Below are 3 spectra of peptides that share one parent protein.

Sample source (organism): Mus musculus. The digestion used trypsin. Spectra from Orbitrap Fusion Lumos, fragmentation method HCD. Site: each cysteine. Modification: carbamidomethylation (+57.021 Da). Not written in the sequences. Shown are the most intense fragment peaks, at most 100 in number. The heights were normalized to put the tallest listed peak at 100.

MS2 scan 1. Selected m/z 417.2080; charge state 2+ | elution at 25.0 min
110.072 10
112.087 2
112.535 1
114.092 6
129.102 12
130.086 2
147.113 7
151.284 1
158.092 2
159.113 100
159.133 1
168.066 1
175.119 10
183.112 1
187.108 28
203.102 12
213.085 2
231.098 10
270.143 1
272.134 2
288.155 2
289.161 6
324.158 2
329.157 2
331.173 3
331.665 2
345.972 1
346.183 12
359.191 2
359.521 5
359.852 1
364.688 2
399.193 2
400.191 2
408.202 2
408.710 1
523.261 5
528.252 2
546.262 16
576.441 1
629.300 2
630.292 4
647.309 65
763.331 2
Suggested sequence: SVTEAGNR - 99%
Fragment matches: 112.087 = immonium R-NH3; 158.092 = y1-NH3; 159.113 = a2; 175.119 = y1; 187.108 = b2; 203.102 = internal TE-CO; 213.085 = internal TE-H2O; 231.098 = internal TE; 270.143 = b3-H2O; 272.134 = y2-NH3; 288.155 = b3; 289.161 = y2; 324.158 = y6++; 329.157 = y3-NH3; 346.183 = y3; 364.688 = y7-H2O++; 400.191 = y4-NH3; 408.202 = precursor-H2O++; 528.252 = y5-H2O; 546.262 = y5; 629.300 = y6-H2O; 647.309 = y6

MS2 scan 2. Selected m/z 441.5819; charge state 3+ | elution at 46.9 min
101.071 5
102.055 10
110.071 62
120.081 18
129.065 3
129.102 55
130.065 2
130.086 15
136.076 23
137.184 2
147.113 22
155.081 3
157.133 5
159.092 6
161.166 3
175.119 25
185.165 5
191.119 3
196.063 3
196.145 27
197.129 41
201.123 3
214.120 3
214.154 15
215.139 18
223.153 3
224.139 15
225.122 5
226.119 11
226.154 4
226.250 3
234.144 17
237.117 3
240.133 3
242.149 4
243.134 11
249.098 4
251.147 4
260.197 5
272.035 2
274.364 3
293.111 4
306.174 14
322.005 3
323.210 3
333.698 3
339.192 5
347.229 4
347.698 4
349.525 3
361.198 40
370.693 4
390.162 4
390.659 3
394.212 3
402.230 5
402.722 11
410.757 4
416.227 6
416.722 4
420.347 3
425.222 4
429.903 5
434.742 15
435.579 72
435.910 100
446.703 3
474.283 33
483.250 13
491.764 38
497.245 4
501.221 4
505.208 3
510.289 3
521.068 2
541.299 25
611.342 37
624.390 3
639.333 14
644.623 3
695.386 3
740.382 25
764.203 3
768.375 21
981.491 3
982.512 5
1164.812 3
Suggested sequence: QLVNKEHLWR - 99%
Fragment matches: 101.071 = a1; 102.055 = immonium E; 110.071 = immonium H; 159.092 = immonium W; 175.119 = y1; 214.120 = internal VN; 214.154 = a2; 223.153 = internal HL-CO; 224.139 = b2-H2O; 225.122 = b2-NH3; 242.149 = b2; 251.147 = internal HL; 306.174 = y4++; 323.210 = b3-H2O; 347.698 = b6-H2O++; 361.198 = y2; 370.693 = y5++; 416.227 = b7-H2O++; 416.722 = b7-NH3++; 434.742 = y6++; 435.579 = precursor-H2O+++; 435.910 = precursor-NH3+++; 474.283 = y3; 483.250 = y7-NH3++; 491.764 = y7++; 541.299 = y8++; 611.342 = y4; 740.382 = y5; 982.512 = y7

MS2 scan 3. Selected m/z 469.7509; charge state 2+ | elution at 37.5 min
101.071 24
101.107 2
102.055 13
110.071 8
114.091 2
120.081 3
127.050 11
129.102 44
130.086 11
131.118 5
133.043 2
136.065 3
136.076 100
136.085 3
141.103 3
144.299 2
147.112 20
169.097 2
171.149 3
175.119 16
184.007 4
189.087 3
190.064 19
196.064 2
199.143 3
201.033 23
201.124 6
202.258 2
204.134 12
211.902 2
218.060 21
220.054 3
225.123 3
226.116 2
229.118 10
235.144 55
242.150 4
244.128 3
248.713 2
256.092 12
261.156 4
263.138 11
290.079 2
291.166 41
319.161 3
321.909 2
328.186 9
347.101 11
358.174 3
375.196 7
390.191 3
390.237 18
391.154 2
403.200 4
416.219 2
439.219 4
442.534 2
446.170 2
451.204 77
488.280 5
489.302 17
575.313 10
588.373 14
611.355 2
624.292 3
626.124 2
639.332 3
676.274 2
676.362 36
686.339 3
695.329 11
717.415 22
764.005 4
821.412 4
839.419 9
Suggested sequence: VYTSLNNK - 99%
Fragment matches: 101.107 = immonium K; 129.102 = y1-H2O; 130.086 = y1-NH3; 136.076 = immonium Y; 147.112 = y1; 235.144 = a2; 244.128 = y2-NH3; 261.156 = y2; 263.138 = b2; 358.174 = y3-NH3; 375.196 = y3; 488.280 = y4; 575.313 = y5; 676.362 = y6; 821.412 = y7-H2O; 839.419 = y7

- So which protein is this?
  Telomere-associated protein RIF1 (Rif1, Q6PR54).